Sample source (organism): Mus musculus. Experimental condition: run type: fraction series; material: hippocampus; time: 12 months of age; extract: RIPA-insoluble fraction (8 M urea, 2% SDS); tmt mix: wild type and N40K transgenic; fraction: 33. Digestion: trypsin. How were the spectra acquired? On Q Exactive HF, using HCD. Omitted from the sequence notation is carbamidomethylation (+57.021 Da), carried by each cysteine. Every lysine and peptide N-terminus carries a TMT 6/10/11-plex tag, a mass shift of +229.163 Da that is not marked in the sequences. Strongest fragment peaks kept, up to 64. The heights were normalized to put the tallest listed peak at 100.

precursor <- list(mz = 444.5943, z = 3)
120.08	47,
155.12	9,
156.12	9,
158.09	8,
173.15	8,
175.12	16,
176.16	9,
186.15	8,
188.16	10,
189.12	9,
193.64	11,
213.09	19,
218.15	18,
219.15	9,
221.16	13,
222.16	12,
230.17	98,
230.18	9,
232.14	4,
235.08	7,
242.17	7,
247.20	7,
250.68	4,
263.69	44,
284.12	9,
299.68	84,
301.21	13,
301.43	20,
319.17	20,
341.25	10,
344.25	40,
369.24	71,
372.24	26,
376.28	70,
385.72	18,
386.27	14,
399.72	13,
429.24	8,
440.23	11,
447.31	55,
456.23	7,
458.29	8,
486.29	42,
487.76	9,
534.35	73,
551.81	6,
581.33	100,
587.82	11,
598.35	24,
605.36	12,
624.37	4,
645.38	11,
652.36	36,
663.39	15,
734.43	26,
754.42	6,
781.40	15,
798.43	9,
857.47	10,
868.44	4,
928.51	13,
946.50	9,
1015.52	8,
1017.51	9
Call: RPDAESAK
Estimated probability: 99%
PTMs: only the fixed ones | Theoretical neutral mass: 1330.7611 Da | Bonds covered: 7 of 7 | Order taken from the database: none
Fragment ions: 581.33 b3-NH3 | 230.17 tag ion | 299.68 b3++ | 534.35 y3 | 376.28 y1 | 447.31 y2 | 652.36 b4-NH3 | 734.43 y5 | 598.35 b3 | 213.09 PD internal | 663.39 y4 | 781.40 b5-NH3 | 386.27 b1 | 399.72 b5++ | 193.64 b1++ | 645.38 y4-H2O | 798.43 b5 | 284.12 PDA internal | 946.50 y7 | 242.17 b2++ | 868.44 b6-NH3